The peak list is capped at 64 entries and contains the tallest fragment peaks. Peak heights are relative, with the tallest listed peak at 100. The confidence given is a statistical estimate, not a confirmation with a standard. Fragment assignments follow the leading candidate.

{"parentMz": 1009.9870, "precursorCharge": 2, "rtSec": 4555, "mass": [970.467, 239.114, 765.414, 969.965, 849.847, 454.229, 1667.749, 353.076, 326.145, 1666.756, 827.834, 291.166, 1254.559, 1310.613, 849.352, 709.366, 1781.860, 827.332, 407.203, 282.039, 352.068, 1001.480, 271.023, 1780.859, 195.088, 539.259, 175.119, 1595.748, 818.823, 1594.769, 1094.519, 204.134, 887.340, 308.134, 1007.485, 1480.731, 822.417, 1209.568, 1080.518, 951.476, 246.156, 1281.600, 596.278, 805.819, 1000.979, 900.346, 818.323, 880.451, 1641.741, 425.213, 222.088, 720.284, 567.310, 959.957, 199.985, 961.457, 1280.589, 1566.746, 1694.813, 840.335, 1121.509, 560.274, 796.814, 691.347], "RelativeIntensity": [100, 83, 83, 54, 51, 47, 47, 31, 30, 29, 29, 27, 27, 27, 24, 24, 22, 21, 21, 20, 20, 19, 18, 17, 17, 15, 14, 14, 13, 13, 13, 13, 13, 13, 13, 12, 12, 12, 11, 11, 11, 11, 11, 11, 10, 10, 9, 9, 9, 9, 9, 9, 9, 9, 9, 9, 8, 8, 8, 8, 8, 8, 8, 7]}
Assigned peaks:
- b2, 239.114
- y7, 765.414
- y4, 454.229
- b3, 326.145
- y3, 291.166
- b12, 1254.559
- y12, 1310.613
- b7, 709.366
- y17 M+1, 1781.860
- b4-H2O, 407.203
- prec-NH3++, 1001.480
- y17, 1780.859
- b5, 539.259
- y15, 1594.769
- y2, 204.134
- b3-H2O, 308.134
- y14, 1480.731
- y11, 1209.568
- y10, 1080.518
- y9, 951.476
- b6, 596.278
- prec-H2O++, 1000.979
- y8, 880.451
- b4, 425.213
- y5, 567.310
- b11-H2O, 1121.509
- b7-H2O, 691.347
Rank 1: THSVNGITEEADPTIYSGK
Certainty: 0.99
Modified residues: none | Monoisotopic mass: 2017.9593 Da | Share of listed intensity explained: 46% | Bond coverage: 15 of 18 | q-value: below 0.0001 | Source protein: Cold shock domain-containing protein E1 (CSDE1, O75534) | Position in protein: 582-600 | Species: Homo sapiens

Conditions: The study covers Homo sapiens and Mus musculus. The proteins underwent trypsin digestion. Spectra were acquired on Q Exactive.